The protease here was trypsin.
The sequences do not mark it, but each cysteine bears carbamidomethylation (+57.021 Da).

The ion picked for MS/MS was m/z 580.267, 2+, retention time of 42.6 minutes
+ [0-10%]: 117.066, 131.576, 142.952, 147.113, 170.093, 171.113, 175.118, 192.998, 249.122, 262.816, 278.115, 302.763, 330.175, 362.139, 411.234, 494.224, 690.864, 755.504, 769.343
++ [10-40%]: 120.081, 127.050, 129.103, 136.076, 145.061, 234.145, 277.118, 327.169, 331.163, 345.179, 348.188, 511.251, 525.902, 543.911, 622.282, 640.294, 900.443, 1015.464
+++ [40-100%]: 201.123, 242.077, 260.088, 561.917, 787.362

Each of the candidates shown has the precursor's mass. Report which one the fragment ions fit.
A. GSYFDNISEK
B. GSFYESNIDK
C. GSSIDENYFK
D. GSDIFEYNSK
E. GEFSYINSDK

Option D. Matches among the b and y ions: 3 for A, 3 for B, 4 for C, 10 for D and 1 for E.

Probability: 99%
Peak assignments: y6 (787.362) | b3-H2O (242.077) | b3 (260.088) | y3 (348.188) | y5 (640.294) | y4 (511.251) | immonium F (120.081) | b2-H2O (127.050) | y2 (234.145) | internal-FE (277.118) | b2 (145.061) | y5-H2O (622.282) | immonium Y (136.076) | y8 (1015.464) | y7 (900.443) | y1-H2O (129.103) | y3-NH3 (331.163) | a2 (117.066) | internal-FE-CO (249.122) | internal-YN (278.115) | y3-H2O (330.175) | y4-NH3 (494.224) | y1 (147.113)